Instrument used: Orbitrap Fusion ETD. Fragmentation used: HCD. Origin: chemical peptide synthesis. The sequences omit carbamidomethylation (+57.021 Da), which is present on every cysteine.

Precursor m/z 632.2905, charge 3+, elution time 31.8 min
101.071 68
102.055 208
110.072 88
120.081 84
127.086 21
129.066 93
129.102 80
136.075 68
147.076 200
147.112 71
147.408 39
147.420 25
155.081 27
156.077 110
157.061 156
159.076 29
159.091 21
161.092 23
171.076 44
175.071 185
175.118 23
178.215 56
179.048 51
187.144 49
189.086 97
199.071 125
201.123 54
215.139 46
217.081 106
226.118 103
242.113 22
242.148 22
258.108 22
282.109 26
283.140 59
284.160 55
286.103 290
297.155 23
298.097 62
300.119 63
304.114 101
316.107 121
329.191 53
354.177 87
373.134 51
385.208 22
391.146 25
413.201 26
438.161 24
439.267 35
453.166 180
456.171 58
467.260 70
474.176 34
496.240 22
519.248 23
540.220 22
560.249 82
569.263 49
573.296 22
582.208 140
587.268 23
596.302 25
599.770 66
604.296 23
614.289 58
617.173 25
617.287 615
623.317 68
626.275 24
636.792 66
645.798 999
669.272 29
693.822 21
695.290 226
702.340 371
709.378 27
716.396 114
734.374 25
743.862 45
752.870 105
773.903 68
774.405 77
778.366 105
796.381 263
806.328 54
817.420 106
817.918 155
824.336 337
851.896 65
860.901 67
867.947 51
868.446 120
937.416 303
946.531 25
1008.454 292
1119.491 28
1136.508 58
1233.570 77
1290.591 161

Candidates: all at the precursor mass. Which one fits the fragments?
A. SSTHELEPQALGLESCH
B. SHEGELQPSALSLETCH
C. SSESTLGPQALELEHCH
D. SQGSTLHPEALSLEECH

The answer is SSESTLGPQALELEHCH, option C.

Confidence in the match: 99%
Assigned peaks: imm Q at 101.071, imm E at 102.055, imm H at 110.072, internal-GP-CO at 127.086, a(2) at 147.076, internal-GP at 155.081, y(1) at 156.077, b(2)-H2O at 157.061, internal-ST-CO at 161.092, internal-ST-H2O at 171.076, b(2) at 175.071, internal-TL-CO at 187.144, internal-ST at 189.086, internal-SE-H2O at 199.071, internal-TL at 215.139, internal-SE at 217.081, internal-PQ at 226.118, internal-GPQ at 283.140, b(3)-H2O at 286.103, internal-PQA at 297.155, y(2)-H2O at 298.097, b(3) at 304.114, y(2) at 316.107, internal-GPQA at 354.177, b(4)-H2O at 373.134, b(4) at 391.146, y(3) at 453.166, internal-LEHC at 540.220, y(9)-NH3++ at 560.249, y(4) at 582.208, b(6)-H2O at 587.268, y(10)++ at 617.287, y(11)-H2O++ at 636.792, y(11)++ at 645.798, y(12)-NH3++ at 693.822, y(5) at 695.290, y(12)++ at 702.340, y(13)-H2O++ at 743.862, y(13)++ at 752.870, y(14)++ at 796.381, y(6)-H2O at 806.328, y(6) at 824.336, y(15)-H2O++ at 851.896, y(15)++ at 860.901, y(7) at 937.416, y(8) at 1008.454, y(9)-NH3 at 1119.491, y(9) at 1136.508, y(10) at 1233.570, y(11) at 1290.591